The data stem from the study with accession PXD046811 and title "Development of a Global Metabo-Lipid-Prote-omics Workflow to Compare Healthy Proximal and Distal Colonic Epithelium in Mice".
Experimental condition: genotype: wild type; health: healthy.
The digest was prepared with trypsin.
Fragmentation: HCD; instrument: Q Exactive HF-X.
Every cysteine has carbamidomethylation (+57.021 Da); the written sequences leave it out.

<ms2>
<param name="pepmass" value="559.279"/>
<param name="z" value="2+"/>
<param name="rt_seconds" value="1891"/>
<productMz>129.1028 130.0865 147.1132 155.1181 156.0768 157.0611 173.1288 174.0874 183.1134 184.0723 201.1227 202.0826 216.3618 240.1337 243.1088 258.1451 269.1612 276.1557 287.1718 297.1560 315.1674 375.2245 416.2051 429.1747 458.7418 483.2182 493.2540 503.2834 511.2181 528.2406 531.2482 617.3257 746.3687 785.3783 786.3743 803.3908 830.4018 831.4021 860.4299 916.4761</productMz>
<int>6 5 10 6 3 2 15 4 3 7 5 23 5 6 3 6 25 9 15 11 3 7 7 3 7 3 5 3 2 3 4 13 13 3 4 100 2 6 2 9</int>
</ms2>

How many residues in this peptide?
Peptide length = 11 residues.

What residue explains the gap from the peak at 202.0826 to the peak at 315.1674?
The distance between the peaks is 113.0848, which fits the residue mass of leucine or isoleucine (L/I), 113.0841.

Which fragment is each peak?
  147.1132 y1
  276.1557 y2
  375.2245 y3
  503.2834 y4
  617.3257 y5
  746.3687 y6
  803.3908 y7
  916.4761 y8
  458.7418 y8++
  202.0826 b3
  315.1674 b4
  129.1028 y1-H2O
  130.0865 y1-NH3
  258.1451 y2-H2O
  785.3783 y7-H2O
  493.2540 y9-H2O++
  184.0723 b3-H2O
  297.1560 b4-H2O
  483.2182 b6-H2O
  174.0874 a3
  287.1718 a4
  173.1288 internal SL-CO
  183.1134 internal SL-H2O
  201.1227 internal SL
  243.1088 internal NQ
  429.1747 internal GENQ

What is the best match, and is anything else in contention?
GGSLGENQVEK, probability 0.99

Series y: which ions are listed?
y1, y2, y3, y4, y5, y6, y7 and y8.